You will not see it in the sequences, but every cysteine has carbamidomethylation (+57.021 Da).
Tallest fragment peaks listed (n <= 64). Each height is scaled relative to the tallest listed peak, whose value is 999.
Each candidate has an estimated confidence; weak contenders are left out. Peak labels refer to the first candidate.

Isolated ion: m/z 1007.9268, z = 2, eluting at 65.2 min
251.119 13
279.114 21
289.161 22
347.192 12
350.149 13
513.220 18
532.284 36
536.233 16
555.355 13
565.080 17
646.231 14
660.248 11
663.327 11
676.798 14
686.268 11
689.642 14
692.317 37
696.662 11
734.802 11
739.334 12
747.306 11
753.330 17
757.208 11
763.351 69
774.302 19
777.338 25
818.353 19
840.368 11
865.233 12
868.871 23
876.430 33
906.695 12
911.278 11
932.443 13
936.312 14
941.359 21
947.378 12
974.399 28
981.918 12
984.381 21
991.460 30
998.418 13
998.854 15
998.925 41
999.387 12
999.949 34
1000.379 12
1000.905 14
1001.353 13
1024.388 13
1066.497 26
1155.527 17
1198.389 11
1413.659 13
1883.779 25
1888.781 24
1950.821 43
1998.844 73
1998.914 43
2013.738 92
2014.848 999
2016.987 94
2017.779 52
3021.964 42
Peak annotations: 289.161 -> y3 +GGR, 532.284 -> y6 +SVG, 692.317 -> y7 +C, 763.351 -> y8 +A, 876.430 -> y9 +L, 991.460 -> y10 +D, 868.871 -> y16^2, 1883.779 -> y17 +F, 279.114 -> b2 +MF, 350.149 -> b3 +A, 513.220 -> b4 +Y, 660.248 -> b5 +M(+15.99), 774.302 -> b6 +N, 1024.388 -> b8 +SY, 251.119 -> a2, 998.925 -> precursor-H2O^2, 2014.848 -> precursor
Sequence: MFAYM(+15.99)NSYDLACSVGGGR (prob. 99%)
PTMs: oxidation on M5
Chemical formula: C85H127N23O28S3
Monoisotopic mass: 2013.8383 Da
Precursor error: +0.4 ppm
Matched intensity: 58%
Bonds covered: 12 of 17
Residues whose order the peaks leave open: S7-Y8, S13-G15, G16-R18

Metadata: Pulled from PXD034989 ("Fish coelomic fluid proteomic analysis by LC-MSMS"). Enzymatic digestion was performed using trypsin. Instrument used: timsTOF Pro.